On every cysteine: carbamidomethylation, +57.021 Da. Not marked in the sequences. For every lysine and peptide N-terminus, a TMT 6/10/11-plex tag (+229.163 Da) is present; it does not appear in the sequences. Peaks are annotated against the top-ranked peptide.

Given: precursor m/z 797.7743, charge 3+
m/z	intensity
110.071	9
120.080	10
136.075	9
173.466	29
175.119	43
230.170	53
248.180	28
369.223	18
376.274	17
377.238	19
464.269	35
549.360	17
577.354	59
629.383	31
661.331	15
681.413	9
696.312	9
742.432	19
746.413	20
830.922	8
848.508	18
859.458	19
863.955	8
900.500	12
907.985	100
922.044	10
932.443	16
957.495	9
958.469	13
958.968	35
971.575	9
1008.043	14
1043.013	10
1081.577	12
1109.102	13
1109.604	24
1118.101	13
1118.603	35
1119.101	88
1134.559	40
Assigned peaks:
175.119 → y1+ +R
696.312 → y5+
1134.559 → y9+
746.413 → y10++ +K
859.458 → y12++ +PE
907.985 → y13++ +P
1008.043 → y15++ +SL
377.238 → b1+ +F
464.269 → b2+ +S
577.354 → b3+ +L
900.500 → b6+ +PPE
629.383 → b7++ +K
742.432 → b9++ +PE
848.508 → b11++ +IV
922.044 → b12++ +F
971.575 → b13++ +V
1109.102 → b15++ +CD
549.360 → a3+
681.413 → int. PPEK
120.080 → F immonium
230.170 → whole tag
1109.604 → b15++ iso1
Best match: FSLPPEKPEIVFVCDR, 99%
Matched intensity: 61%
Bonds covered: 11 of 15
Neutral mass: 2390.301 Da
Residues whose order the peaks leave open: P5-E6, P8-E9, I10-V11, C14-D15

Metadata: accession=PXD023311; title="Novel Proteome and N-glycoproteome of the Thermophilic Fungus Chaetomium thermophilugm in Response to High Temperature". Biological source: Thermochaetoides thermophila. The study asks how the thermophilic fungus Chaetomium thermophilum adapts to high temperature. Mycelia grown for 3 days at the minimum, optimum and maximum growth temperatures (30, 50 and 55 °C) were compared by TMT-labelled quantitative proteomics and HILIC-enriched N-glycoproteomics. Experimental condition: strain: CGMCC 3.17990; material: mycelium; medium: CCM medium; time: 3 days growth; temperature: 30, 50 and 55 °C mixed in one TMT set; fraction: 11. enzyme=trypsin. Note that the data were acquired on Q Exactive Plus with HCD fragmentation.